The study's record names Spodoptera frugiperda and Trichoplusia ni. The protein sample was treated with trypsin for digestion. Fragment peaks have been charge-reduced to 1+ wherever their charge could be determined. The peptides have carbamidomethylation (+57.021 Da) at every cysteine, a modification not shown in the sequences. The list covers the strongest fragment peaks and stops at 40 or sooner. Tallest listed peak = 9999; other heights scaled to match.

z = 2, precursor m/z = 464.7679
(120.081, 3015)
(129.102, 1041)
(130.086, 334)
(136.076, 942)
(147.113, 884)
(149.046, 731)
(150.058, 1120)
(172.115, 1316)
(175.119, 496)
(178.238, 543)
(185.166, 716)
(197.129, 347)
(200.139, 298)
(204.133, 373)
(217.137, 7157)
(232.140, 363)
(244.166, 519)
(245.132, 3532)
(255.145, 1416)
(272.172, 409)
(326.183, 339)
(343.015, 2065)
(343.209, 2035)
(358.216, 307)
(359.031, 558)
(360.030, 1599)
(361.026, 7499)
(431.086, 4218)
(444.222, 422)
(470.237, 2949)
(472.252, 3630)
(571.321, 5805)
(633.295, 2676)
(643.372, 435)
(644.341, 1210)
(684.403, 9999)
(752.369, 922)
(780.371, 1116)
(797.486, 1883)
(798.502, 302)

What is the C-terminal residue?
Arginine, symbol R.

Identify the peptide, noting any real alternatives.
MLLVEAPR (99%)

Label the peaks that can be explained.
y1 (175.119) | a2 (217.137) | b2 (245.132) | y2-NH3 (255.145) | y2 (272.172) | y3-NH3 (326.183) | y3 (343.209) | b3 (358.216) | y4 (472.252) | y5 (571.321) | y6 (684.403) | y7 (797.486)

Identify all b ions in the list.
b2 and b3.

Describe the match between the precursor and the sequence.
The calculated m/z comes out at 464.7679, for an error of +0.1 ppm.